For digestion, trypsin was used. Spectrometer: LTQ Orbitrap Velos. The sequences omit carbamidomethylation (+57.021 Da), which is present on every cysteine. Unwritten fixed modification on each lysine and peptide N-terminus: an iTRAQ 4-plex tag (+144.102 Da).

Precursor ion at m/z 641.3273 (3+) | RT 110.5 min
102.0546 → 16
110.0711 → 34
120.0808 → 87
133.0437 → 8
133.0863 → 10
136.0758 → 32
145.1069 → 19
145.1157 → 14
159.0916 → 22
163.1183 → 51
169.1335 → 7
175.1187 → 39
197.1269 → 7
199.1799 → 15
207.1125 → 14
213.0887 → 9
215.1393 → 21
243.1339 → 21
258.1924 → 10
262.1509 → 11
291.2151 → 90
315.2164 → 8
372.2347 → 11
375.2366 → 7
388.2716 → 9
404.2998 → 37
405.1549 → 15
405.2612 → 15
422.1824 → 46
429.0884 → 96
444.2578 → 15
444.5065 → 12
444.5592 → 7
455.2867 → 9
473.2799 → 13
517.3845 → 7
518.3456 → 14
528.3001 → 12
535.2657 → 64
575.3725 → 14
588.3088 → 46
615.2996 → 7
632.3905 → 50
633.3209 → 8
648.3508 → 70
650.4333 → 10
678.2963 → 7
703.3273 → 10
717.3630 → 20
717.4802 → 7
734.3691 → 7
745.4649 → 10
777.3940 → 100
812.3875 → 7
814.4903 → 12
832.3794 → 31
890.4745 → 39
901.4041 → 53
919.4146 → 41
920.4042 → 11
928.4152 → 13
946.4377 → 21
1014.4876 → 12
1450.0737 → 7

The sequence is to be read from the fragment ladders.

The precursor m/z of 641.3273 at charge 3+ translates to a neutral mass of 1920.960 Da.

Beginning at water plus a proton (19.018), read the y ions from the C-terminus:
y1 175.1187: +156.1009 = R
y2 262.1509: +87.0322 = S
y3 422.1824: +160.0315 = C(+57.02)
y4 535.2657: +113.0833 = L/I
y5 648.3508: +113.0851 = L/I
y6 777.3940: +129.0432 = E
y7 890.4745: +113.0805 = L/I
Last y -> MH+ (whole peptide): 1031.49 = an unresolved gap

With a proton (1.007) as the starting point, the b ladder from the N-terminus reads:
b2 315.2164: +314.2091 = maybe A + V, or G + L/I, after taking off the terminal +144.10; order not shown
b3 372.2347: +57.0183 = G
b4 473.2799: +101.0452 = T
b5 588.3088: +115.0289 = D
b6 717.3630: +129.0542 = E
b7 832.3794: +115.0164 = D
b8 919.4146: +87.0352 = S

Between the cleavages of b 919.4146 and y 890.4745, by the precursor mass: 113.09 = L/I

Partial sequence: <gap 314.2091>GTDEDSLLELLCSR. Mass does not tell L from I, so L stands for either.

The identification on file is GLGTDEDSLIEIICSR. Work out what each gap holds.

314.2091 = [iTRAQ4plex]-GL (calculated 314.208)
Total: 1920.958 Da calculated, 1920.960 Da from the precursor.

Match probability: 99%
Peak labels: [(777.39, "y6"), (648.35, "y5"), (535.27, "y4"), (901.40, "b8-H2O"), (588.31, "b5"), (422.18, "y3"), (919.41, "b8"), (890.47, "y7"), (175.12, "y1"), (832.38, "b7"), (215.14, "internal-IE-CO"), (243.13, "internal-IE"), (717.36, "b6"), (102.05, "imm(E)"), (405.15, "y3-NH3"), (473.28, "b4"), (1014.49, "b9-H2O"), (372.23, "b3"), (262.15, "y2"), (315.22, "b2"), (133.04, "imm(C(cam))")]